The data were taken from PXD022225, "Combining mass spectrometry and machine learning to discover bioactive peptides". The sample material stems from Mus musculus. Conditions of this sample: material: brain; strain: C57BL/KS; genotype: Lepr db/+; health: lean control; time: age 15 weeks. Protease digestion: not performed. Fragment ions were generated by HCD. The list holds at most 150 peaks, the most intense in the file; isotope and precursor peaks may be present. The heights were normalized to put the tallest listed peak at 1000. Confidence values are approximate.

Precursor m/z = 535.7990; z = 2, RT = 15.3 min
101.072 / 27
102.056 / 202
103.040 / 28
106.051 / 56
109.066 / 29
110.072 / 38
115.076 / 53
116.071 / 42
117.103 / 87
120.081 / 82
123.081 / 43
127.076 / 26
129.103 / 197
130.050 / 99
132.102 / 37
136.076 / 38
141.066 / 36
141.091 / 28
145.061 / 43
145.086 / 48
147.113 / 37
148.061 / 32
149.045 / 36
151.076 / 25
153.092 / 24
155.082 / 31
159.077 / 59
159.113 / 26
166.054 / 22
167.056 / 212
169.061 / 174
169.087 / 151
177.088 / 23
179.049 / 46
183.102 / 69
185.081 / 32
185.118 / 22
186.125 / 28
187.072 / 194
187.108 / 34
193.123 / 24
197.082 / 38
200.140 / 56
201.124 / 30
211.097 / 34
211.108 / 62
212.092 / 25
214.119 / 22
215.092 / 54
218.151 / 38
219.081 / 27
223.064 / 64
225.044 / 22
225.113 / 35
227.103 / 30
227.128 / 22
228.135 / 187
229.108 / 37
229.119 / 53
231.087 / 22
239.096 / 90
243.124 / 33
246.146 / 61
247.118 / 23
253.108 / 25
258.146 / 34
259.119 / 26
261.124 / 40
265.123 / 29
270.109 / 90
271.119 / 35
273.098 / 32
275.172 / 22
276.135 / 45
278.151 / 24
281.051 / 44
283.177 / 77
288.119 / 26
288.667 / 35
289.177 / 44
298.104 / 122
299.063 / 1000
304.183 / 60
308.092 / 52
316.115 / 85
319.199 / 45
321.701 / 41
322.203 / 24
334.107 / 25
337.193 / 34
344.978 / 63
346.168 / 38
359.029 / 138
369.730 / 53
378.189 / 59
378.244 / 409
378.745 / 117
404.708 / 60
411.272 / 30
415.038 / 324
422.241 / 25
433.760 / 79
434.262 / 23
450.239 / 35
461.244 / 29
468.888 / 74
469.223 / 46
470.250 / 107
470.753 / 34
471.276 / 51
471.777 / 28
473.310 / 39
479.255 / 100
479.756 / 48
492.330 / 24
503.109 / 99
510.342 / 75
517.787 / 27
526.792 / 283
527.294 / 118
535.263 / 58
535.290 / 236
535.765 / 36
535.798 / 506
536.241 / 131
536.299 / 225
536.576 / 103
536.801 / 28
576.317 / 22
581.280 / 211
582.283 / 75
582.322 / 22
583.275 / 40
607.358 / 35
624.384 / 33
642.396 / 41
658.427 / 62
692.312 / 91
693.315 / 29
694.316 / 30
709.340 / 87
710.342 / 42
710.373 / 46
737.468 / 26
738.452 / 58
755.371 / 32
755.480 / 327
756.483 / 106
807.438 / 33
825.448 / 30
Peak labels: 132.102: y1, 246.146: y2, 473.310: y4, 658.427: y6, 755.480: y7, 378.244: y7(2+), 471.276: y9(2+), 187.072: b2, 316.115: b3, 825.448: b8, 470.250: b9(2+), 228.135: y2-18, 229.119: y2-17, 738.452: y7-17, 369.730: y7-17(2+), 433.760: y8-18(2+), 169.061: b2-18, 298.104: b3-18, 807.438: b8-18, 461.244: b9-18(2+), 102.056: a1, 159.077: a2, 288.119: a3, 526.792: precursor-18(2+), 535.798: precursor(2+), 283.177: int. PGK, 411.272: int. PGKK, 510.342: int. PGKKV, 624.384: int. PGKKVN, 378.745: y7(2+) iso1, 434.262: y8-18(2+) iso1, 470.753: b9(2+) iso1, 471.777: y9(2+) iso1, 527.294: precursor-18(2+) iso1, 536.299: precursor(2+) iso1, 536.801: precursor(2+) iso2, 756.483: y7 iso1
Match: EGEPGKKVNL
Reliability: 99%
Formula: C46H79N13O16
Mass error: +6.2 ppm
Share of listed intensity explained: 37%
Precursor neutral mass: 1069.583 Da